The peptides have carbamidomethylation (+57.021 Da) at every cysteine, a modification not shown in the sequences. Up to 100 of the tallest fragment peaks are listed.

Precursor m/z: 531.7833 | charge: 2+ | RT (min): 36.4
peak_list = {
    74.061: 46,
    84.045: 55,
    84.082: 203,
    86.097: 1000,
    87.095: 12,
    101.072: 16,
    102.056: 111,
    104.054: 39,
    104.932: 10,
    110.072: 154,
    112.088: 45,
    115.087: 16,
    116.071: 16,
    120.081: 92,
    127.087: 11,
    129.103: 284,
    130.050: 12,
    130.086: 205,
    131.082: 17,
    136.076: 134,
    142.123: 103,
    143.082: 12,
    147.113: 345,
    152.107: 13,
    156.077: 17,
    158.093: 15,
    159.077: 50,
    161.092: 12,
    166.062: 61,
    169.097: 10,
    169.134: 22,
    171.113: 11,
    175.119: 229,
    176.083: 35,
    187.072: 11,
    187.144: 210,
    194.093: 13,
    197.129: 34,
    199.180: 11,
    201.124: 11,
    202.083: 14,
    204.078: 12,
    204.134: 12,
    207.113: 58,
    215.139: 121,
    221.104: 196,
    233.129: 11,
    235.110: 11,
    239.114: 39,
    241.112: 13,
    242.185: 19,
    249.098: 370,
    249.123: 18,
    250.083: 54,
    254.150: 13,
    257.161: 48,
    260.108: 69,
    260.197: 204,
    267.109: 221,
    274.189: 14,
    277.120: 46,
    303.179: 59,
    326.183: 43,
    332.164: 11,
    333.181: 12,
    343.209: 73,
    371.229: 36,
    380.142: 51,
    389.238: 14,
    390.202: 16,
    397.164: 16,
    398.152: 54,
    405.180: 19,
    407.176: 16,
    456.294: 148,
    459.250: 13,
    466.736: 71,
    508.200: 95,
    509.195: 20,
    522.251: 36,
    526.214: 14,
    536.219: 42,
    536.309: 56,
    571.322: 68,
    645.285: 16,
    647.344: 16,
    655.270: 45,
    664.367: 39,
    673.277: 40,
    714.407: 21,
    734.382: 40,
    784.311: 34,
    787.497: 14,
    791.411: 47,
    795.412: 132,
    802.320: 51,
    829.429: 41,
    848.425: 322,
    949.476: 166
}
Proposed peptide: ITGGYDLPAR
Chance of being right: 0.99
Not ruled out: none
Chemical formula: C47H75N13O15; Calculated monoisotopic mass: 1061.5506 Da; Intensity explained: 38%; Cleavages seen: 8 of 9; Protein match: Appr-1-p processing domain protein (Pden_3638, A1B861); Protein positions: 61-70; Species: Paracoccus denitrificans; Observed mass: 1061.552 Da; Order not fixed by the main ion series: P8-A9
Peak identities:
74.061 → Imm-T
86.097 → Imm-L/I
112.088 → Imm-R-NH3
136.076 → Imm-Y
158.093 → y1-NH3
175.119 → y1
187.144 → a2
197.129 → b2-H2O
215.139 → b2
254.150 → b3-H2O
326.183 → y3-NH3
343.209 → y3
456.294 → y4
571.322 → y5
734.382 → y6
791.411 → y7
848.425 → y8
949.476 → y9
Likely co-fragmented peptide: EHMQFEIK, 2+, precursor 531.26. Ions: y1 147.113, y2 260.197, b2 267.109, y3 389.238, b3 398.152, y4 536.309, y5 664.367, b5 673.277, y6 795.412, b6 802.320

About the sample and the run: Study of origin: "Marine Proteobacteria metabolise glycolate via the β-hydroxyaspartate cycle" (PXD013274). The origin of the sample is Paracoccus denitrificans PD1222. The sample: strain: PD1222; material: cells; time: mid-exponential phase; extract: SDS lysate, tryptic peptides (SP3). The protease used was trypsin. MS/MS acquired on Q Exactive.